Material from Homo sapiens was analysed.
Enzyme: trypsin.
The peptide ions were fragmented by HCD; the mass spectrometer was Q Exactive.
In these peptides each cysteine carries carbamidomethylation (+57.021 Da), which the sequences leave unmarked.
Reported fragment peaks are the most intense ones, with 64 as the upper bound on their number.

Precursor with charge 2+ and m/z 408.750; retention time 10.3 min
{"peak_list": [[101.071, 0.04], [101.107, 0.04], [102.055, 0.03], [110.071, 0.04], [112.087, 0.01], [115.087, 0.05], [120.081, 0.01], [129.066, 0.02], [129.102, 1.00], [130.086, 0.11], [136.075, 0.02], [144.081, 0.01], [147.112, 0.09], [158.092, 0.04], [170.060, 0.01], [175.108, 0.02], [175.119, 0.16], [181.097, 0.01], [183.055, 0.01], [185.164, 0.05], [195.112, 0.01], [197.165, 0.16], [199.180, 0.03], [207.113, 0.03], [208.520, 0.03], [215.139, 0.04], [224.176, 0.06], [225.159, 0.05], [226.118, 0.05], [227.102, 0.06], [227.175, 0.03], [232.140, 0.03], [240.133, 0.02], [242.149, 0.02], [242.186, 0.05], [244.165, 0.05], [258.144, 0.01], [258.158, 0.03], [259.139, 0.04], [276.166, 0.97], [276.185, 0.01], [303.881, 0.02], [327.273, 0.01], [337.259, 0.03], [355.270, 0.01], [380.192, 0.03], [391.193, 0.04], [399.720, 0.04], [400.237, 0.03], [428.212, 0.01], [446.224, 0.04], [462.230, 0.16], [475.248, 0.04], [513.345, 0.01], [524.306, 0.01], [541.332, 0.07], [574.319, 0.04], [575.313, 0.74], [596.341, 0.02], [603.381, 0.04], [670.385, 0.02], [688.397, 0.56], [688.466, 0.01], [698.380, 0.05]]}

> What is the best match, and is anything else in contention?
#1 KLLADTR 99%

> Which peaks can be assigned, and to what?
a_1 = 101.11; R-NH3 immonium = 112.09; y_1-NH3 = 158.09; y_1 = 175.12; internal LL-CO = 199.18; b_2-H2O = 224.18; b_2-NH3 = 225.16; internal LL = 227.18; b_2 = 242.19; y_2-H2O = 258.16; y_2-NH3 = 259.14; y_2 = 276.17; a_3 = 327.27; b_3-H2O = 337.26; b_3 = 355.27; y_3 = 391.19; precursor-NH3^2 = 400.24; y_4 = 462.23; b_5-NH3 = 524.31; b_5 = 541.33; y_5 = 575.31; y_6-H2O = 670.39; y_6 = 688.40

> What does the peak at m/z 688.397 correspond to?
m/z: 688.397 | Ion: y_6 | Description: the last 6 residues (LLADTR), charge 1+